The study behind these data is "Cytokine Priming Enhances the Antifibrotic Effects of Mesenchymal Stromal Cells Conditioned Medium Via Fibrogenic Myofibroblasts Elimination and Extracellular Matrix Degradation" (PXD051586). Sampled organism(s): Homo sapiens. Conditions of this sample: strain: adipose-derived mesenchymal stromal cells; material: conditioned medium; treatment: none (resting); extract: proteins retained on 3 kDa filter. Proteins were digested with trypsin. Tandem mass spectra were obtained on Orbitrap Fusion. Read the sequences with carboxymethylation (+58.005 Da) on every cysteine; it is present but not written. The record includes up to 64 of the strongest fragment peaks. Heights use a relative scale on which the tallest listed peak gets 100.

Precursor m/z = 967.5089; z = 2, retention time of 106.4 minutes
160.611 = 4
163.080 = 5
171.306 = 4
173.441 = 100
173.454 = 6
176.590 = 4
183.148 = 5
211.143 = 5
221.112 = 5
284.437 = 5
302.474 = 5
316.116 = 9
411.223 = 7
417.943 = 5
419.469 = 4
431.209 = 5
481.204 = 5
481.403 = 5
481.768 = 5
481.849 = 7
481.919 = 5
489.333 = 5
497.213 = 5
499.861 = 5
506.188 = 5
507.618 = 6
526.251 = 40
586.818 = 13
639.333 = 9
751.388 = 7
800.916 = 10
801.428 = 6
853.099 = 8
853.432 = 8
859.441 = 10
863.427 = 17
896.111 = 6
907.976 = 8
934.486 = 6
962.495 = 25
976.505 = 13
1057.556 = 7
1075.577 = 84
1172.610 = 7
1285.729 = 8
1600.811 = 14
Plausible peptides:
1. VPTAHLEDVLPLAEDITT (highly likely)
Modified residues: none | Calculated monoisotopic mass: 1933.0044 Da | Precursor error: -0.6 ppm | Cleavages seen: 8 of 17 | Protein: Vitamin D-binding protein (GC, Q3MHN5) | Protein positions: 243-260 | Taxon: Bos taurus | Observed mass: 1933.003 Da | Order not fixed by the main ion series: V1-D8, A13-D15
Matched peaks: y2+ (221.112), y8+ (859.441), b8+ (863.427), b9+ (962.495), b10+ (1075.577), b11+ (1172.610), b11++ (586.818), b12+ (1285.729), b15+ (1600.811), b15++ (800.916), b17++ (907.976), y4-H2O+ (431.209), b10-H2O+ (1057.556), internal-AED (316.116), internal-PLAE (411.223), internal-PLAED (526.251), internal-PLAEDI (639.333)